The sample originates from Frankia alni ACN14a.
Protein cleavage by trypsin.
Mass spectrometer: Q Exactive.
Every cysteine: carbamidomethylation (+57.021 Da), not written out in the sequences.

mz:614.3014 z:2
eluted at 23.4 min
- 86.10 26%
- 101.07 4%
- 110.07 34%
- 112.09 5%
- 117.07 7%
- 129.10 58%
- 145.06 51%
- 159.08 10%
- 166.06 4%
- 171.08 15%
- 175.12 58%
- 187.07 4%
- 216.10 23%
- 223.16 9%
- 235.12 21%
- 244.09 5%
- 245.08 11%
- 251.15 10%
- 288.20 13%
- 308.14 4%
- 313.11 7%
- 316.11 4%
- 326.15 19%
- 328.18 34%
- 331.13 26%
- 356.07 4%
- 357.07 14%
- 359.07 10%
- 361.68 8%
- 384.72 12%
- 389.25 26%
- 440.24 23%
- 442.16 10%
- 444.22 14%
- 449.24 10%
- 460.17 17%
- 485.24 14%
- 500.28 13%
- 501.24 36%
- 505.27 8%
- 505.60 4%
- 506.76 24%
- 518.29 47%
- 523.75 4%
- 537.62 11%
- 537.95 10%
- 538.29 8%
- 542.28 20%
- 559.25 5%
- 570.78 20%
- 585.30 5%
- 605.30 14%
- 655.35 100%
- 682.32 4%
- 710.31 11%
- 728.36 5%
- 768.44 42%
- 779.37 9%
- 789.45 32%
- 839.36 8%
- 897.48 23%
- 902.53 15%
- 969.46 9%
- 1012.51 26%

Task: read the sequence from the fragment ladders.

For precursor m/z 614.3014 and charge 2+: neutral mass 1226.588 Da.

y series read C-terminus first; origin at water plus a proton (19.018):
y1 175.12: +156.10 = R
y2 288.20: +113.08 = L/I
y3 389.25: +101.05 = T
y4 518.29: +129.04 = E
y5 655.35: +137.06 = H
y6 768.44: +113.09 = L/I
y7 897.48: +129.04 = E
y8 1012.51: +115.03 = D
Last y ion to whole peptide (MH+): 215.09 = tentatively N + T, or Q + S, order unknown

The b-ion series, read from the N-terminus, with a start of 1.007 (one proton):
b2 145.06: +144.05 = tentatively G + S, order unknown
b3 216.10: +71.04 = A
b4 331.13: +115.03 = D
b5 460.17: +129.04 = E
b7 710.31: +250.14 = tentatively H + L/I, order unknown
b8 839.36: +129.05 = E
The whole peptide (MH+ - H2O) lies 370.22 above the last b ion, matching an unresolved gap

Putting the steps together: [144.05 Da]ADELHETLR. This is not a full sequence. L = Leu or Ile.

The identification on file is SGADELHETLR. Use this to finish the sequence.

144.05 = SG (calculated 144.053)
The whole peptide comes to 1226.589 Da, against 1226.588 measured.

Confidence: 99%
Interpreted peaks:
immonium L/I	86.10
immonium H	110.07
immonium R-NH3	112.09
a2	117.07
b2	145.06
int. AD-CO	159.08
y1	175.12
int. AD	187.07
b3	216.10
int. LH-CO	223.16
int. GAD	244.09
int. DE	245.08
int. LH	251.15
y2	288.20
b4-H2O	313.11
int. ADE	316.11
y5^2	328.18
b4	331.13
y6^2	384.72
y3	389.25
y7-H2O^2	440.24
b5-H2O	442.16
y7^2	449.24
b5	460.17
y4-H2O	500.28
y8^2	506.76
y4	518.29
y9^2	542.28
y10^2	570.78
p-H2O^2	605.30
y5	655.35
a7	682.32
b7	710.31
y6	768.44
b8	839.36
y7	897.48
y8	1012.51